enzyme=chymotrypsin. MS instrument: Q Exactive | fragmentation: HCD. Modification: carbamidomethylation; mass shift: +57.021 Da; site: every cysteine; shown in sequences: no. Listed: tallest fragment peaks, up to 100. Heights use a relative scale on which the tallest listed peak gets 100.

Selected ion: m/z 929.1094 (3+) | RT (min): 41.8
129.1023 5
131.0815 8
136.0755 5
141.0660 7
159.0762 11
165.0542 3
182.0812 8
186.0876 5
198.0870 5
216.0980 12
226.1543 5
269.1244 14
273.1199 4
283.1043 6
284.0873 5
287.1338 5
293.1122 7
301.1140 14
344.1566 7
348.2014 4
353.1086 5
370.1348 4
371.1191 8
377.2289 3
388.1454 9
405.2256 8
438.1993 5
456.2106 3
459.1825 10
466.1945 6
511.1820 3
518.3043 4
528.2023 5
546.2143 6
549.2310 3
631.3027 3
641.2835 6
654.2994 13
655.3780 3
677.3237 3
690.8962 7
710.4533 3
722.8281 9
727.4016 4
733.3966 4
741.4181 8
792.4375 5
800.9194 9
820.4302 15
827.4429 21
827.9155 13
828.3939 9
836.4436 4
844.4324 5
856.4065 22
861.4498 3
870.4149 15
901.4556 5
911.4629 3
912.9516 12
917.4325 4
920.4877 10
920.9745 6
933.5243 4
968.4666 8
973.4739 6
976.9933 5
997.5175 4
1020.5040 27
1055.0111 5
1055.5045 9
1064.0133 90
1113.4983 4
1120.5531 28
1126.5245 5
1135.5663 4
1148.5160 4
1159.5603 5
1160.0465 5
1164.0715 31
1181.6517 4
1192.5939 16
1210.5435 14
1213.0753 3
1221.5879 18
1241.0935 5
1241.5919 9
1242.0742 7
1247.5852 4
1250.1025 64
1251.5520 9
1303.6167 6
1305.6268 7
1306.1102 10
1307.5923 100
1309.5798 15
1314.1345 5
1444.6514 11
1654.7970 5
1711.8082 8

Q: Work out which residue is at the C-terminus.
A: Y, that is, tyrosine.

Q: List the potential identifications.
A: ASQGDSISSQLGPIHPPPRTSMTEEY
Confidence: near certain

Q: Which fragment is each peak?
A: y11 (1307.59), y19(2+) (1064.01), y23(2+) (1250.10), y21(2+) (1164.07), y20(2+) (1120.55), y18(2+) (1020.50), y15(2+) (856.41), y22(2+) (1221.59), y10 (1210.54), internal QGD (301.11), b3-H2O (269.12), b17-H2O(2+) (827.92), y11(2+) (654.30), y16(2+) (912.95), internal SQ (216.10), y12 (1444.65), b2 (159.08), b5 (459.18), b17-NH3(2+) (828.39), y23-NH3(2+) (1241.59), y19-NH3(2+) (1055.50), internal SQGD (388.15), y12(2+) (722.83), y15 (1711.81), y17-NH3(2+) (968.47), a2 (131.08), internal GPIH (405.23), y1 (182.08), b2-H2O (141.07), y2-H2O (293.11), y24-NH3(2+) (1305.63), b4 (344.16), b7-H2O (641.28), b6 (546.21), y14 (1654.80), y23-H2O(2+) (1241.09), y17(2+) (976.99), b6-H2O (528.20), b3 (287.13), internal QG (186.09), Y immonium (136.08), internal SQ-H2O (198.09), y19-H2O(2+) (1055.01), y24(2+) (1314.13), internal PIH (348.20), y9 (1113.50), internal SQG (273.12), y22-NH3(2+) (1213.08)
Another precursor seems to contribute: GLSPKKVGDDIAKATGDW, charge 2, m/z 929.49; its peaks: y5 (549.23), y6 (677.32), b7 (710.45), y8 (861.45), y11 (1148.52), b12 (1181.65), y12 (1247.59)